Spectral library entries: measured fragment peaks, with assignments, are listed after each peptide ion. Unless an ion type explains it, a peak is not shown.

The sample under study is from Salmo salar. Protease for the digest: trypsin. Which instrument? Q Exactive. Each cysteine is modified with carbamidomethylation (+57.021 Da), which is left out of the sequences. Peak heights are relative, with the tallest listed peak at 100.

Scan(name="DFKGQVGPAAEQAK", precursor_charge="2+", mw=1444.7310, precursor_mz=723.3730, peaks=[
    (200.14, 10.43, "y2-H2O"),
    (201.12, 10.69, "y2-NH3"),
    (218.15, 9.25, "y2"),
    (235.11, 17.07, "a2"),
    (285.16, 10.24, "internal-GQV"),
    (329.18, 10.31, "y3-NH3"),
    (448.22, 12.57, "b4"),
    (475.25, 11.71, "y4"),
    (592.32, 39.23, "y12 2+"),
    (714.37, 42.92, "y7"),
    (771.40, 100.00, "y8"),
    (870.47, 35.84, "y9"),
    (1055.54, 52.69, "y11")
])
Certainty: confident